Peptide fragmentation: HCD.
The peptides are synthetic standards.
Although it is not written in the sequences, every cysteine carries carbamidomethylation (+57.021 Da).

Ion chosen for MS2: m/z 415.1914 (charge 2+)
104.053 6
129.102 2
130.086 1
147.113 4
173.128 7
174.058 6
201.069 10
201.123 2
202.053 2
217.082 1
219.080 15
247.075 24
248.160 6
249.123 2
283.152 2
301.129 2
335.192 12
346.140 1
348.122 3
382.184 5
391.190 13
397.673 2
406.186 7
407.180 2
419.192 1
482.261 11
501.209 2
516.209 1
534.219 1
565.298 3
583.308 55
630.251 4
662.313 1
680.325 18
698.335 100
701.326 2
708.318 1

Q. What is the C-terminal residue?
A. K, lysine.

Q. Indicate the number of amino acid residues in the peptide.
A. 7 residues.

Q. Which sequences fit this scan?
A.
  MDTFSTK: secure, 99%

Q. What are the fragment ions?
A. imm. M (104.053) | y1-H2O (129.102) | y1-NH3 (130.086) | y1 (147.113) | internal DT (217.082) | a2 (219.080) | b2 (247.075) | y2 (248.160) | internal TF (249.123) | y5-H2O++ (283.152) | y3 (335.192) | b3 (348.122) | p-H2O++ (406.186) | y4 (482.261) | y5-H2O (565.298) | y5 (583.308) | y6-H2O (680.325) | y6 (698.335)

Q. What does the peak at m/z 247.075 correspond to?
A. Assignment for m/z 247.075: b2, i.e. the first 2 residues (MD), charge 1+.